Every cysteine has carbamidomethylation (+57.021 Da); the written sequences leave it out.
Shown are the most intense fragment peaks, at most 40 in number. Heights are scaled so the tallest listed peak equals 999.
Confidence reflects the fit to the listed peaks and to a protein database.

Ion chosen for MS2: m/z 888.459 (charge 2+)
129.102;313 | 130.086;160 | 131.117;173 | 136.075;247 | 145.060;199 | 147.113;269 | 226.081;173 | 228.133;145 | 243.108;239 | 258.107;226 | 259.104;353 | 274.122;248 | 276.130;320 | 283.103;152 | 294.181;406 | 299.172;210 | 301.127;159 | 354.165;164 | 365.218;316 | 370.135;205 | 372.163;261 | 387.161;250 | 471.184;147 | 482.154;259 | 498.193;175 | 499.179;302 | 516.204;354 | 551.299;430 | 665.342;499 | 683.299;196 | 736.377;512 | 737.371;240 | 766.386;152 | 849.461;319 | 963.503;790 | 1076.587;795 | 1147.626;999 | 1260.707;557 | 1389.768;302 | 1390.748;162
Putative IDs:
1) SGNQELALNLANWAFK (99%)
Calculated monoisotopic mass: 1774.9002 Da; Intensity explained: 78%; Bond coverage: 14 of 15; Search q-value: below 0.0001; From protein: Dolichyl-diphosphooligosaccharide--protein glycosyltransferase 48 kDa subunit (DPMN_119533, A0A9D4GLX7); Location: 265-280; Species: Dreissena polymorpha; Observed mass: 1774.903 Da; Order not fixed by the main ion series: S1-G2
What each peak is: 129.10 y1-H2O; 130.09 y1-NH3; 145.06 b2; 147.11 y1; 228.13 int(LN); 243.11 int(NQ); 258.11 int(QE); 259.10 b3; 294.18 y2; 299.17 int(ALN); 301.13 int(NW); 365.22 y3; 370.14 b4-NH3; 372.16 int(ANW); 387.16 b4; 498.19 b5-H2O; 499.18 b5-NH3; 516.20 b5; 551.30 y4; 665.34 y5; 683.30 b7-NH3; 736.38 y6; 849.46 y7; 963.50 y8; 1076.59 y9; 1147.63 y10; 1260.71 y11

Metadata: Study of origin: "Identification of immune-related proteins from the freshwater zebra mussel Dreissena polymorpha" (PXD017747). Material from Dreissena polymorpha was analysed. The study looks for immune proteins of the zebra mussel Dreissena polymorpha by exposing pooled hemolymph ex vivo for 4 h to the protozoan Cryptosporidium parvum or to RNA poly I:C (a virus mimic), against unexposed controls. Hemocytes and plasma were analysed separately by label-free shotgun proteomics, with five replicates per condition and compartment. Protease for the digest: trypsin. Mass spectrometer: Q Exactive HF.